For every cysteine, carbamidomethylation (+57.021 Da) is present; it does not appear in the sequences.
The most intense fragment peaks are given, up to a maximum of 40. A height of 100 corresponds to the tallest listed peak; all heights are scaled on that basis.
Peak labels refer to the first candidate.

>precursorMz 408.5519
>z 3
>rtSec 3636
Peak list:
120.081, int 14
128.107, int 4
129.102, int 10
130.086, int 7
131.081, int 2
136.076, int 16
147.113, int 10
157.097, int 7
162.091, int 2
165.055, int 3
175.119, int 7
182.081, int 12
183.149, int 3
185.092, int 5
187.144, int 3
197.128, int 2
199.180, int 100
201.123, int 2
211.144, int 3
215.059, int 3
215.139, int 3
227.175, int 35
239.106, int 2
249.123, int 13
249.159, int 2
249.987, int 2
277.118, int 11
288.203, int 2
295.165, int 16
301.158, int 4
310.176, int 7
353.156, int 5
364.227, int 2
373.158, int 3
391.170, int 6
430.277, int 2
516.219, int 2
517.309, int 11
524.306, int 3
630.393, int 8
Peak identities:
- 136.076: Y immonium
- 129.102: y1-H2O
- 147.113: y1
- 310.176: y2
- 130.086: y1-NH3
- 353.156: b3
- 524.306: y4
- 516.219: b4
Peptide candidates:
  TNHYLATLYK: fairly confident
Modifications: none
Calculated monoisotopic mass: 1222.6346 Da
Bond coverage: 5 of 9
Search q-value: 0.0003
Organism: Homo sapiens
Order taken from the database: T1-H3, L5-A6, T7-L8

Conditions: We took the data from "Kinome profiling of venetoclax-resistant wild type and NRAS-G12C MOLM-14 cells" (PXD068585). Origin (species): Homo sapiens. The study asks how acute myeloid leukemia cells become resistant to venetoclax and gilteritinib, with RAS pathway stimulation as the suspected cause. Kinome profiling by multiplexed kinase inhibitor bead enrichment compared MOLM-14 cells with wild type or G12C-mutant NRAS, either treatment-naive or venetoclax resistant. Conditions of this sample: strain: MOLM-14; material: cells; genotype: NRAS G12C; extract: multiplexed kinase inhibitor bead enrichment. Enzymatic digestion was performed using trypsin. Acquired on Q Exactive HF with HCD.